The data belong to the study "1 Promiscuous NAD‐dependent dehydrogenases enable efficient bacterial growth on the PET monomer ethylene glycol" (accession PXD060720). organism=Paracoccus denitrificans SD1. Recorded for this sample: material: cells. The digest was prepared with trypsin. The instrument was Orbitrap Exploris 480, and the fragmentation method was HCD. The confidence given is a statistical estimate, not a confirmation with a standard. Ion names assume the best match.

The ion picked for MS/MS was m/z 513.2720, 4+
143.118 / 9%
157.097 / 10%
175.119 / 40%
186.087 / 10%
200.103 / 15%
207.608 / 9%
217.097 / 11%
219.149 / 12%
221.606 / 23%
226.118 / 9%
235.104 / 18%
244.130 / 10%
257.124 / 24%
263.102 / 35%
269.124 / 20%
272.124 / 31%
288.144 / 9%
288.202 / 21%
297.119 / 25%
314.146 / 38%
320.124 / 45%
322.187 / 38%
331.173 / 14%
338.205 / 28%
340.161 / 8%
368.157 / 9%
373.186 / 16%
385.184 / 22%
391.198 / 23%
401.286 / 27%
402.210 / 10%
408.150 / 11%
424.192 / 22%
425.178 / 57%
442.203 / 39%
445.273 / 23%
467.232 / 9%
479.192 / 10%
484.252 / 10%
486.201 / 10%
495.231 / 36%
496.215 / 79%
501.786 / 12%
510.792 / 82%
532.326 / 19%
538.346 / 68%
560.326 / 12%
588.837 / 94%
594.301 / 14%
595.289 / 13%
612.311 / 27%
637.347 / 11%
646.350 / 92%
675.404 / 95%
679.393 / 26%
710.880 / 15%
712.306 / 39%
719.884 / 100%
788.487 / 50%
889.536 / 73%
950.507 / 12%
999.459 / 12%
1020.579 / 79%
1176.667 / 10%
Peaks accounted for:
m/z 175.119: y1
m/z 288.202: y2
m/z 401.286: y3
m/z 538.346: y4
m/z 675.404: y5
m/z 338.205: y5^2
m/z 788.487: y6
m/z 889.536: y7
m/z 445.273: y7^2
m/z 1020.579: y8
m/z 510.792: y8^2
m/z 560.326: y9^2
m/z 1176.667: y10
m/z 588.837: y10^2
m/z 646.350: y11^2
m/z 719.884: y12^2
m/z 186.087: b2
m/z 314.146: b4
m/z 442.203: b5
m/z 612.311: b7
m/z 501.786: y8-18^2
m/z 637.347: y11-18^2
m/z 710.880: y12-18^2
m/z 297.119: b4-17
m/z 424.192: b5-18
m/z 425.178: b5-17
m/z 495.231: b6-18
m/z 496.215: b6-17
m/z 594.301: b7-18
m/z 157.097: internal-GV
m/z 200.103: internal-AQ
m/z 257.124: internal-GAQ
m/z 263.102: internal-FD
m/z 272.124: internal-DGV
m/z 320.124: internal-FDG
Peptide matches:
* QGGAQAVFDGVMTLHHLLR 99%
Formula: C90H144N28O25S; Monoisotopic mass: 2049.0578 Da; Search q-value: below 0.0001; Protein match: 3-hydroxyacyl-CoA dehydrogenase (Pden_2871, A1B611); Species: Paracoccus denitrificans